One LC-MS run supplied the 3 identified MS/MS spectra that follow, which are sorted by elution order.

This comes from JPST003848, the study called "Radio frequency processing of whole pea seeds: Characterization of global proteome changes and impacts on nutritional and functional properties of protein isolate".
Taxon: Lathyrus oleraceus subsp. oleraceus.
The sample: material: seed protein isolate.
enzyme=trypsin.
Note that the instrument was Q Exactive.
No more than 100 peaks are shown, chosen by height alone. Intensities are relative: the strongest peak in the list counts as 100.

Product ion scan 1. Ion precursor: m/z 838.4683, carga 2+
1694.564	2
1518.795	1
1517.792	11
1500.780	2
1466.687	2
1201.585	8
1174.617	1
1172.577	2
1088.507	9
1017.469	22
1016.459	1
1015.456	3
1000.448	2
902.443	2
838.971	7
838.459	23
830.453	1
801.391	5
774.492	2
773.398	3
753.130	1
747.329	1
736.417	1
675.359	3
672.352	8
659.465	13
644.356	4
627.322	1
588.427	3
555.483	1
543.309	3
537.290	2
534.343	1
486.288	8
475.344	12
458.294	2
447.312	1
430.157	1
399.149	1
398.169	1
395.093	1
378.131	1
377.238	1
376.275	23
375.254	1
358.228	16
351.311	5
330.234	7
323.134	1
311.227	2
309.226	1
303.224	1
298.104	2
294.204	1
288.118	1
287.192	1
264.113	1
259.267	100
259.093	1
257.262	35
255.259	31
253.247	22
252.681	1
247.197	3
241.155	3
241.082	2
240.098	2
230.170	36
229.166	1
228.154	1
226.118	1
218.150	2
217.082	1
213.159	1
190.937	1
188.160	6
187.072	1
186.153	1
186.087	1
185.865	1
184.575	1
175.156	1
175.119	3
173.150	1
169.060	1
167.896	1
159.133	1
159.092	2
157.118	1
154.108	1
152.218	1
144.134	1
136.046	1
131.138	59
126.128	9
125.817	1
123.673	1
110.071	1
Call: [+229.1629]-QQGEETDAIVK[+229.1629], firm, 99%
Annotated peaks: y1 376.275, y2 475.344, y3 588.427, y4 659.465, y5 774.492, b1 358.228, b2 486.288, b3 543.309, b4 672.352, b5 801.391, b6 902.443, b7 1017.469, b8 1088.507, b9 1201.585, b7-NH3 1000.448, a1 330.234, a2 458.294, a4 644.356, a5 773.398, internal TDA 288.118, intact tag 230.170, reporter ion 126.128, reporter ion 131.138

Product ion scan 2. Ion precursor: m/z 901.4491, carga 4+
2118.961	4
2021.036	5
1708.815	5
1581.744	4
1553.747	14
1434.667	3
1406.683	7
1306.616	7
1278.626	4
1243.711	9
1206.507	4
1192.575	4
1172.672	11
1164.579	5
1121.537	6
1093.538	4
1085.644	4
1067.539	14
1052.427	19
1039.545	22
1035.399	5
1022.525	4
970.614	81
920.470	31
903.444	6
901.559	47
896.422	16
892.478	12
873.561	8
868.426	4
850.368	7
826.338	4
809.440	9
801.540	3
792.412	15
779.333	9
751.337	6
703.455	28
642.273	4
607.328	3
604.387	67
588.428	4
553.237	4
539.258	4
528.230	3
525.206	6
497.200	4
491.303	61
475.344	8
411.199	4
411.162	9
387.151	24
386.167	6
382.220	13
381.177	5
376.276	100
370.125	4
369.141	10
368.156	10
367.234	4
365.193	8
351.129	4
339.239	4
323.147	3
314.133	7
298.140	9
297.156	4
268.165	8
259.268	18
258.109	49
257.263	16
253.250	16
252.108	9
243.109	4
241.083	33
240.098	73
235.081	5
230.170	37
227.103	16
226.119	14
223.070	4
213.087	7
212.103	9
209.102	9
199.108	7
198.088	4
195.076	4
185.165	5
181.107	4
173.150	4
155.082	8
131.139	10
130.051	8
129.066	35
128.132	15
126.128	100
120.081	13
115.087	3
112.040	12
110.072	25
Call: [+42.0106]-SQEQPQRPQANQFPEATENHASDPGLVLDK[+229.1629], firm, 99%
Annotated peaks: y1 376.276, y2 491.303, y3 604.387, y4 703.455, y6 873.561, y7 970.614, y8 1085.644, y9 1172.672, y10 1243.711, b2 258.109, b3 387.151, b7 896.422, b9 1121.537, b10 1192.575, b11 1306.616, b12 1434.667, b13 1581.744, b2-H2O 240.098, b2-NH3 241.083, b3-H2O 369.141, b3-NH3 370.125, b4-H2O 497.200, a7 868.426, a9 1093.538, a10 1164.579, a11 1278.626, a12 1406.683, a13 1553.747, internal PG 155.082, internal HA-CO 181.107, internal PE-CO 199.108, internal HA 209.102, internal DP 213.087, internal QP 226.119, internal PE 227.103, internal NQ 243.109, internal NH 252.108, internal PGL 268.165, internal PQA 297.156, internal PEA 298.140, internal NHA 323.147, internal PGLV 367.234, internal QEQ-H2O 368.156, internal PQR 382.220, internal QEQ 386.167, internal HASD 411.162, internal PQAN 411.199, internal PEATE 528.230, internal PQANQ 539.258, internal PQRPQ 607.328, internal PEATEN 642.273, imm H 110.072, imm F 120.081, intact tag 230.170, reporter ion 126.128, reporter ion 128.132, reporter ion 131.139

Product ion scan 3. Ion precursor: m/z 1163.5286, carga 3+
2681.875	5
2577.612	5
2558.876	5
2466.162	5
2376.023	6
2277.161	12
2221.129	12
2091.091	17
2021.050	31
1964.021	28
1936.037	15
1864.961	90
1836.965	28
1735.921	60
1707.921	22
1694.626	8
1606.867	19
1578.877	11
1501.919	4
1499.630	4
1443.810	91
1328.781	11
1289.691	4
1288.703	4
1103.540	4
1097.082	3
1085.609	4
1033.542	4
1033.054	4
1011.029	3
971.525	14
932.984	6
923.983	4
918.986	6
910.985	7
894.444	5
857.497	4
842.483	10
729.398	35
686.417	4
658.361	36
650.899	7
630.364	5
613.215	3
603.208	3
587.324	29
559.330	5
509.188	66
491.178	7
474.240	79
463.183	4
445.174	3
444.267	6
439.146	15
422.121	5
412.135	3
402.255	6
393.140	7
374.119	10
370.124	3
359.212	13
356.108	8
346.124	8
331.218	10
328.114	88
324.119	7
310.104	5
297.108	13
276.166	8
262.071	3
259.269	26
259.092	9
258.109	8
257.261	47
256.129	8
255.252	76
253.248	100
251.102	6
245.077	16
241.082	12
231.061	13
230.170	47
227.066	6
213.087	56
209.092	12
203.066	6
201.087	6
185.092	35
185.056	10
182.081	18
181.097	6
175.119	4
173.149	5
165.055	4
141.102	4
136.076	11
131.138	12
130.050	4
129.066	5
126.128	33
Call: [+229.1629]-EDLAALEK[+229.1629]DYEEVGAEGAEDEEEPDDY, firm, 99%
Annotated peaks: y1 182.081, y2 297.108, y3 412.135, y4 509.188, b1 359.212, b2 474.240, b3 587.324, b4 658.361, b5 729.398, b6 842.483, b7 971.525, b8 1328.781, b9 1443.810, b10 1606.867, b11 1735.921, b12 1864.961, b12²⁺ 932.984, b13 1964.021, b14 2021.050, b14²⁺ 1011.029, b16 2221.129, y4-H2O 491.178, b12-H2O²⁺ 923.983, a1 331.218, a3 559.330, a4 630.364, a10 1578.877, a11 1707.921, a12 1836.965, a13 1936.037, internal GA 129.066, internal PD-CO 185.092, internal AE 201.087, internal DD-CO 203.066, internal PD 213.087, internal ED-H2O 227.066, internal DD 231.061, internal EE-H2O 241.082, internal ED 245.077, internal GAE 258.109, internal EE 259.092, internal PDD 328.114, internal EDE-H2O 356.108, internal EDE 374.119, imm Y 136.076, intact tag 230.170, reporter ion 126.128, reporter ion 131.138